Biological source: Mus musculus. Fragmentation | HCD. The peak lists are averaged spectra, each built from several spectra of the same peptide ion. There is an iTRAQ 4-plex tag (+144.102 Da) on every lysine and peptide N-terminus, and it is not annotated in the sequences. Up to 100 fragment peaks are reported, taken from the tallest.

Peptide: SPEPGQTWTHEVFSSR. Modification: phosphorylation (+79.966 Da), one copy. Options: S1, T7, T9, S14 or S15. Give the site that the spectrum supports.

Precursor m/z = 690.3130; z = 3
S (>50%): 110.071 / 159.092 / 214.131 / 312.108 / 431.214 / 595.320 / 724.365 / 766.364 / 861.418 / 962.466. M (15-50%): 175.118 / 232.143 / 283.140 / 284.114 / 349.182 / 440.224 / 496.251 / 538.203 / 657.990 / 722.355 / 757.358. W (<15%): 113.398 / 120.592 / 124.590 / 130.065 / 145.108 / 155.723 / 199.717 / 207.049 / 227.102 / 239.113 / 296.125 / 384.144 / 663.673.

Localization to S1 is in line with b1 at 312.108, b3 at 538.203 and y13++ at 766.364; localization to T7 is not. Modification at S1 explains b1 at 312.108, y13++ at 766.364 and y8 at 962.466; modification at T9 does not. The modification must be on S1, not on S14, to fit b1 at 312.108, y6 at 724.365 and y13++ at 766.364. It sits on S1: S[Phospho]PEPGQTWTHEVFSSR.

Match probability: 99%
Fragment matches: 110.07 is Imm-H, 145.11 is whole tag, 159.09 is Imm-W, 175.12 is y1, 227.10 is int PE, 239.11 is int TH, 283.14 is int PGQ, 284.11 is a1, 312.11 is b1, 349.18 is y3, 431.21 is y7++, 440.22 is b3-H3PO4, 496.25 is y4, 538.20 is b3, 595.32 is y5, 722.36 is b6-H3PO4, 724.37 is y6, 757.36 is y13-H2O++, 766.36 is y13++, 861.42 is y7, 962.47 is y8